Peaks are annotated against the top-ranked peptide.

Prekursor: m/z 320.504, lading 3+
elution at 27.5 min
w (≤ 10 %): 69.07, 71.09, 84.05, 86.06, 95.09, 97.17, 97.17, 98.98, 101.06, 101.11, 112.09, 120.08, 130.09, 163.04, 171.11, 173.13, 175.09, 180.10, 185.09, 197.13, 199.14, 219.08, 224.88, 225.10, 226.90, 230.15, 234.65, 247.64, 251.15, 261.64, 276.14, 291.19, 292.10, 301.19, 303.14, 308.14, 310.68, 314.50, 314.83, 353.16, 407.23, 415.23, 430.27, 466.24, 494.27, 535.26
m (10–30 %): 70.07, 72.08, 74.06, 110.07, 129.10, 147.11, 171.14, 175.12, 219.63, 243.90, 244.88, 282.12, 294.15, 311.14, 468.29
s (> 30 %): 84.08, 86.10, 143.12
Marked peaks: 74.06 y1++, 84.08 imm K-NH3, 86.10 imm L/I, 101.11 imm K, 110.07 imm H, 129.10 y1-H2O, 130.09 y1-NH3, 147.11 y1, 230.15 y2-CH4SO, 247.64 y4++, 276.14 y2-H2O, 282.12 b3, 294.15 y2, 314.50 parent-H2O+++, 314.83 parent-H2O+++ M+1, 407.23 y3, 430.27 y4-CH4SO, 466.24 b5, 494.27 y4, 535.26 b6-H2O
Match: GSHIASIM(ox)K
Confidence: 99%
Alternatives: -
Calculated monoisotopic mass: 958.4906 Da | Matched intensity: 46% | Bonds covered: 5 of 8 | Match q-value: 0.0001 | From protein: LD11307p (Dmel\CG8545, A1Z909) | Residues: 450-458 | Neutral mass: 958.490 Da | Residues whose order the peaks leave open: G1-H3, I4-A5

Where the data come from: The sample was taken from Drosophila melanogaster. Recorded for this sample: strain: S2R+; material: cells; genotype: control knockdown (lacZ dsRNA). For digestion, trypsin was used. Measured on Q Exactive Plus (HCD).